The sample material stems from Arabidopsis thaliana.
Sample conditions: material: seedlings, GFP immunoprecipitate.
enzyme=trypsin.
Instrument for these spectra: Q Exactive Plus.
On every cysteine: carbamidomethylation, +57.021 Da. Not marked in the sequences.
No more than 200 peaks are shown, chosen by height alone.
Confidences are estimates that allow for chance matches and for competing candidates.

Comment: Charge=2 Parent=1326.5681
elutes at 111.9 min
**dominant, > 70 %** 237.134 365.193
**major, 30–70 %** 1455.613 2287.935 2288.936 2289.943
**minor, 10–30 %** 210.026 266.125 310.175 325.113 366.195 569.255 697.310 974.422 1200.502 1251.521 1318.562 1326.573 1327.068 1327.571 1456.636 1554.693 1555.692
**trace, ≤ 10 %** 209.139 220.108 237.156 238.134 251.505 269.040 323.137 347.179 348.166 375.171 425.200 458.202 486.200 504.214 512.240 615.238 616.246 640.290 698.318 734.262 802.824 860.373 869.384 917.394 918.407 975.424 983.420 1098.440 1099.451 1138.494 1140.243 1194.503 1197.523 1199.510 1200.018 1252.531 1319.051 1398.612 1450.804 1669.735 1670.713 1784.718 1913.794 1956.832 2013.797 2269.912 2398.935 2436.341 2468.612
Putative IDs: {"VHQPNYEDDVGFGGYGGYGAGSDYK": "99%"}
Modified residues: none
Formula: C118H158N30O41
Mass error: +0.6 ppm
Bonds covered: 19 of 24
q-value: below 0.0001
Precursor neutral mass: 2651.122 Da
Ions assigned: y2 +YK 310.175, y3 +D 425.200, y4 +S 512.240, y5 +G 569.255, y6 +A 640.290, y7 +G 697.310, y8 +Y 860.373, y9 +G 917.394, y10 +G 974.422, y12 +GY 1194.503, y13 +G 1251.521, y14 +F 1398.612, y15 +G 1455.613, y16 +V 1554.693, y17 +D 1669.735, y18 +D 1784.718, y19 +E 1913.794, y22 +PNY 2287.935, b2 +VH 237.134, b3 +Q 365.193, b8 983.420, b9 +D 1098.440, b10 +V 1197.523, y22-18 2269.912, y23-17 2398.935, y23-18^2 1199.510, b3-18 347.179, b3-17 348.166, a2 209.139, internal-HQ 266.125, internal-PNYEDD 734.262, b3 isotope 366.195, y7 isotope 698.318, y10 isotope 975.424, b9 isotope 1099.451, y23-18^2 isotope 1200.018, y13 isotope 1252.531, y16 isotope 1555.692, y22 isotope 2288.936, y22 2nd isotope 2289.943